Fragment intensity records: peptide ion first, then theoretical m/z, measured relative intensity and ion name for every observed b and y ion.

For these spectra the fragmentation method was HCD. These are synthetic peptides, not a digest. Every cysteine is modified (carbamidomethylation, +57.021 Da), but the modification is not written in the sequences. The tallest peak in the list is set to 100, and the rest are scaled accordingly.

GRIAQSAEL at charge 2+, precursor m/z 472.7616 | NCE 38
132.102 100 y_1
214.130 18 b_2
261.145 5 y_2
263.658 4 b_5++
307.174 4 b_6++
327.214 10 b_3
398.251 27 b_4
526.310 52 b_5
613.342 94 b_6
684.379 77 b_7
813.421 60 b_8

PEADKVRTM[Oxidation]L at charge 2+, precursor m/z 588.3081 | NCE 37
132.102 23 y_1
227.103 100 b_2
298.140 24 b_3
413.167 32 b_4
475.260 13 y_8++
536.286 21 y_4
539.782 15 y_9++
635.354 30 y_5
763.449 44 y_6
878.476 33 y_7
949.514 67 y_8
1078.556 34 y_9

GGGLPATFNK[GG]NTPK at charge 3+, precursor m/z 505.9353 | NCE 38
115.050 35 b_2
147.113 24 y_1
172.072 44 b_3
244.166 100 y_2
285.156 9 b_4
345.213 21 y_3
351.201 2 y_5++
408.222 3 y_6++
453.246 5 b_6
459.256 26 y_4
481.756 4 y_7++
532.280 8 y_8++
567.799 3 y_9++
616.325 28 y_10++
701.394 24 y_5
815.437 52 y_6
962.505 35 y_7
1063.553 54 y_8
1134.590 32 y_9
1231.643 3 y_10

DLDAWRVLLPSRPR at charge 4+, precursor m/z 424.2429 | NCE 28
229.118 3 b_2
306.682 4 y_5++
363.224 1 y_6++
365.237 2 y_9+++
419.767 1 y_7++
427.263 4 y_10+++
450.942 23 y_11+++
469.301 2 y_8++
489.284 100 y_12+++
526.979 5 y_13+++
612.358 2 y_5

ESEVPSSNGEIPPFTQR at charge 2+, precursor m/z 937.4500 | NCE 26
346.124 22 b_3
404.225 4 y_3
445.193 8 b_4
648.346 8 y_5
715.357 74 y_13++
745.399 100 y_6
764.891 8 y_14++
858.483 8 y_7
987.526 3 y_8
1016.417 4 b_10
1044.547 7 y_9
1129.501 11 b_11
1158.590 7 y_10
1245.622 3 y_11
1332.654 4 y_12
1429.707 76 y_13

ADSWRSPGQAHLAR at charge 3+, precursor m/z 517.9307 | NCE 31
175.119 20 y_1
187.071 24 b_2
246.156 12 y_2
248.653 32 y_4++
284.172 14 y_5++
359.240 42 y_3
376.712 2 y_7++
425.238 10 y_8++
429.199 7 b_8++
493.228 8 b_9++
496.299 56 y_4
528.747 3 b_10++
567.336 44 y_5
597.276 7 b_11++
616.284 14 b_5
639.844 29 y_11++
653.818 3 b_12++
683.360 100 y_12++
695.395 8 y_6
703.316 10 b_6
740.874 59 y_13++
752.416 12 y_7
857.390 19 b_8
936.501 3 y_9
985.449 14 b_9
1056.486 17 b_10

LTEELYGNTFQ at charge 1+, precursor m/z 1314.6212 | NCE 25
147.076 7 y_1
215.139 4 b_2
294.145 17 y_2
395.193 9 y_3
473.224 48 b_4
509.235 11 y_4
566.257 39 y_5
586.308 59 b_5
729.320 100 y_6
749.372 67 b_6
806.393 33 b_7
842.404 42 y_7
920.436 49 b_8
971.447 11 y_8
1021.484 98 b_9
1100.490 9 y_9
1168.552 37 b_10

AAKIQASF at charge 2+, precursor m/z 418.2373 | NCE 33
143.081 14 b_2
166.086 100 y_1
253.118 35 y_2
271.176 6 b_3
384.261 13 b_4
512.319 13 b_5
583.356 17 b_6
670.388 7 b_7
693.393 10 y_6
764.430 5 y_7

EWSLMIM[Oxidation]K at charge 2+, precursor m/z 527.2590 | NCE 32
147.113 18 y_1
294.148 77 y_2
316.129 8 b_2
403.161 1 b_3
407.232 56 y_3
538.273 100 y_4
651.357 31 y_5
738.389 93 y_6
924.468 2 y_7

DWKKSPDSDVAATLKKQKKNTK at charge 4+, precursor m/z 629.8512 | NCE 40
147.113 100 y_1
248.160 48 y_2
302.114 34 b_2
362.203 59 y_3
371.698 12 b_6++
429.211 15 b_7++
430.208 14 b_3
437.777 8 y_7++
472.727 48 b_8++
490.298 42 y_4
501.825 20 y_8++
530.241 44 b_9++
558.303 16 b_4
608.890 26 y_10++
618.393 38 y_5
644.409 38 y_11++
645.336 37 b_5
679.928 71 y_12++
746.452 37 y_6
830.491 9 y_15++
874.547 57 y_7
936.531 9 y_17++
944.447 9 b_8
1002.642 29 y_8
1059.474 17 b_9
1115.726 12 y_9

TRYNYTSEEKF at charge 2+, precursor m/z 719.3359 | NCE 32
166.086 6 y_1
294.181 48 y_2
349.666 1 b_5++
400.190 3 b_6++
421.219 3 b_3
423.224 10 y_3
443.706 1 b_7++
535.262 13 b_4
552.266 2 y_4
636.796 4 b_10++
639.298 5 y_5
698.326 20 b_5
740.346 3 y_6
799.373 23 b_6
886.405 23 b_7
903.409 3 y_7
1015.448 76 b_8
1144.491 100 b_9
1180.516 2 y_9
1272.585 5 b_10